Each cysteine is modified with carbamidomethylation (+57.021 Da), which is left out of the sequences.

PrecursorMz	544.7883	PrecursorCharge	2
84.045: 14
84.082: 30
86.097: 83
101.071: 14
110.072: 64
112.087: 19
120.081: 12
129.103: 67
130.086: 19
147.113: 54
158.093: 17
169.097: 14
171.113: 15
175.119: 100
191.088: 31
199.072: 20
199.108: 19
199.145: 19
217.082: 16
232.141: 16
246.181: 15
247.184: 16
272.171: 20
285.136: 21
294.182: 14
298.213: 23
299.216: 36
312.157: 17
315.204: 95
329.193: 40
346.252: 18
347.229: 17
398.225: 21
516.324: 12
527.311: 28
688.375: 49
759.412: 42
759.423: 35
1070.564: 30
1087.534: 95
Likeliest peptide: ESLAGDKVNR
Estimated probability: 99%
PTMs: none
Elemental formula: C44H77N15O17
Precursor mass error: -0.1 ppm
Cleavages seen: 5 of 9
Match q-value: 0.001
Organism: Streptomyces rimosus
Measured neutral mass: 1087.562 Da
Stretches of unproven order: E1-S2, G5-D6, K7-N9
Ions assigned: 84.045 -> imm. E-H2O, 84.082 -> imm. K-NH3, 86.097 -> imm. L/I, 112.087 -> imm. R-NH3, 158.093 -> y1-NH3, 175.119 -> y1, 199.072 -> b2-H2O, 217.082 -> b2, 312.157 -> b3-H2O, 516.324 -> y4, 688.375 -> y6, 759.412 -> y7

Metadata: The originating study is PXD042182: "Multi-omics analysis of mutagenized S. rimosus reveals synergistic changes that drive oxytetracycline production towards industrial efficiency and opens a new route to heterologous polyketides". The sample was taken from Streptomyces rimosus subsp. rimosus. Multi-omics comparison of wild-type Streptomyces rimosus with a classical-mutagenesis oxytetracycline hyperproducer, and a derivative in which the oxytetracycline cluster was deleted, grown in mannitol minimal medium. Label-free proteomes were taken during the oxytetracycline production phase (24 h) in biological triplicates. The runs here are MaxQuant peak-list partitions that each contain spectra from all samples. Sample conditions: material: cells. Digestion of the proteins employed trypsin. Spectra were acquired on Q Exactive HF. Peaks come from MaxQuant's processed lists, in which most multiply charged fragments are given as 1+.